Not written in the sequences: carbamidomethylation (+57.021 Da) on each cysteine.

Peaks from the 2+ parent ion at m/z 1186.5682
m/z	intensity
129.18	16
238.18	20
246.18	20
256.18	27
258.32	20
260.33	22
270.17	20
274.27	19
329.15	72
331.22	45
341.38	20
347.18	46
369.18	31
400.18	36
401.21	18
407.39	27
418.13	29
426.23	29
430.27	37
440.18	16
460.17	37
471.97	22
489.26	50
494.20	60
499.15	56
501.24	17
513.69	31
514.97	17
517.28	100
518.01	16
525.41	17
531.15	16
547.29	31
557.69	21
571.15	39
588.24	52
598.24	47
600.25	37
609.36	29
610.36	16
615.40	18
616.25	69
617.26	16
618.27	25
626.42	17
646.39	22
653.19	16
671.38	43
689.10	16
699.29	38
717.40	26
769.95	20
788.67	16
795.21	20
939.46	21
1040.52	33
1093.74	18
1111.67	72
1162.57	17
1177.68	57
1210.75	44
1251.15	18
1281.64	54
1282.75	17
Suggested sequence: VSCLGVTADGMAVATGSWDSFLK
Reliability: 99%
Molecular formula: C103H162N26O34S2 | Calculated monoisotopic mass: 2371.1188 Da | Precursor error: +1.3 ppm | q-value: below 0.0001 | Source protein: Guanine nucleotide-binding protein G(I)/G(S)/G(T) subunit beta-3 (Gnb3, Q61011) | Location: 315-337 | Protein's organism: Mus musculus | Precursor neutral mass: 2371.122 Da | Stretches of unproven order: V1-C3, A8-M11, G16-S17, L22-K23
Fragment annotation:
y1-H2O	129.18
y2	260.33
b3-H2O	329.15
b3	347.18
y3	407.39
b4	460.17
a5	489.26
y4	494.20
b5-H2O	499.15
b5	517.28
b6-H2O	598.24
y5	609.36
b6	616.25
b6 13C	617.26
b7-H2O	699.29
b7	717.40
y6	795.21
y8	939.46
y9	1040.52
y10	1111.67
b12	1162.57
parent-H2O++	1177.68
y11	1210.75
y12	1281.64
y12 13C	1282.75

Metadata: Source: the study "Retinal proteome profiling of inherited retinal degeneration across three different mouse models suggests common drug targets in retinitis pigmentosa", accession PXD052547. The sample derives from Mus musculus. Recorded for this sample: material: retina; genotype: RhoP23H/WT heterozygous; health: retinitis pigmentosa model (autosomal dominant). Peptides were produced with trypsin as the protease. Tandem mass spectra were obtained on Orbitrap Fusion Lumos by means of HCD fragmentation. Expect fragment mass errors of up to 0.5 m/z.